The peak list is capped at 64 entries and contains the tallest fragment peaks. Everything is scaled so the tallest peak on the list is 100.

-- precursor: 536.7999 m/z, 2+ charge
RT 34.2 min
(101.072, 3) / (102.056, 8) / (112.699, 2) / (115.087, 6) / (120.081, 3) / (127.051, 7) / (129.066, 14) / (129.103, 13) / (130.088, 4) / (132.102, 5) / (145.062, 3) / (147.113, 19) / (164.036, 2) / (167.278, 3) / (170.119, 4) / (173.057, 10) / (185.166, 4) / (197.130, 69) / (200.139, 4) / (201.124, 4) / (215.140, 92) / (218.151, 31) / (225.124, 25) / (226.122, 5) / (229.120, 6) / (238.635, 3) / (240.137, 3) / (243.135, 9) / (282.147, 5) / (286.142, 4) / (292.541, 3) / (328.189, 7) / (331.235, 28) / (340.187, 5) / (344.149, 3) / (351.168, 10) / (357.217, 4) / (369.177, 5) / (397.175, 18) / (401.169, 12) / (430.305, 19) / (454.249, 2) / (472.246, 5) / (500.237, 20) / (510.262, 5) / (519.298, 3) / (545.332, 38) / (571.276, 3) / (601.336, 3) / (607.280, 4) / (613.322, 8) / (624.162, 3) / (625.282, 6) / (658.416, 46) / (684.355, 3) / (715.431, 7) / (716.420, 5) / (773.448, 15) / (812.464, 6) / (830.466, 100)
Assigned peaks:
y1 +K: 147.113
y2 +A: 218.151
y3 +I: 331.235
y4 +V: 430.305
y5 +D: 545.332
y6 +L: 658.416
y7 +D: 773.448
y8 +G: 830.466
b2 +EI: 243.135
y1-H2O: 129.103
y1-NH3: 130.088
y2-H2O: 200.139
y2-NH3: 201.124
b2-H2O: 225.124
b3-H2O: 282.147
b4-H2O: 397.175
b5-H2O: 510.262
b6-H2O: 625.282
a1: 102.056
a2: 215.140
int GD-CO: 145.062
int GD: 173.057
int DL: 229.120
int IGD: 286.142
int LDV: 328.189
int DLD: 344.149
int GDLD: 401.169
Possible peptides:
* EIGDLDVIAK | 99%
Chemical formula: C47H81N11O17
Precursor mass error: +3.8 ppm
Explained intensity: 70%
Cleavages seen: 8 of 9
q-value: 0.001
From protein: Aldehyde:ferredoxin oxidoreductase (SAMN02745219_01163, A0A1M6EA57)
Peptide ends: one end was not made by the enzyme

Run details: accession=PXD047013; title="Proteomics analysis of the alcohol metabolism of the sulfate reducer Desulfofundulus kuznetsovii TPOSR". The sample originates from Desulfofundulus sp. TPOSR. Recorded for this sample: strain: TPOSR (DSM 110707); genome: GCF_011393055.1; material: cells; time: mid-exponential phase. The proteins were cleaved with trypsin. Instrument used: Orbitrap Exploris 480. Fragmentation used: HCD.